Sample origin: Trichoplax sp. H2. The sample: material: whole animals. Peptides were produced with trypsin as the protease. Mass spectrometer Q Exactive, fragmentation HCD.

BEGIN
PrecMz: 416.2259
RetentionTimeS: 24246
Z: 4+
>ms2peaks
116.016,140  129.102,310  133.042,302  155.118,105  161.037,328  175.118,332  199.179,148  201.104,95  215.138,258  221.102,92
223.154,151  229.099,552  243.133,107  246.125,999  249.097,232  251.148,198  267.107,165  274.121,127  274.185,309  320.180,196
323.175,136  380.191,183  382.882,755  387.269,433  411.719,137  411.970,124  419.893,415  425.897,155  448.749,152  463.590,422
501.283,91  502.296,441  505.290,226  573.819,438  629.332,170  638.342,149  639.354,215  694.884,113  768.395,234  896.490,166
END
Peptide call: C(cam)ILEHLKEHDIVR (confidence 0.99)
Modifications: carbamidomethylation on C1
Mass error: +1.6 ppm
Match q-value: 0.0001
Source protein: Xaa-Pro dipeptidase (TRIADDRAFT_23568, B3RVN9)
Position in protein: 328-340
Stretches of unproven order: none
Fragment matches: a1+ (133.04) | y1+ (175.12) | LE-CO internal (215.14) | HL-CO internal (223.15) | LE internal (243.13) | a2+ (246.13) | EH-H2O internal (249.10) | HL internal (251.15) | EH internal (267.11) | b2+ (274.12) | y2+ (274.19) | y5++ (320.18) | LEH internal (380.19) | y9+++ (382.88) | y3+ (387.27) | prec-H2O++++ (411.72) | prec-NH3++++ (411.97) | y10+++ (425.90) | y7++ (448.75) | y11+++ (463.59) | y12+++ (501.28) | y4+ (502.30) | y8++ (505.29) | y9++ (573.82) | y10-H2O++ (629.33) | y10++ (638.34) | y5+ (639.35) | y11++ (694.88) | y6+ (768.40) | y7+ (896.49)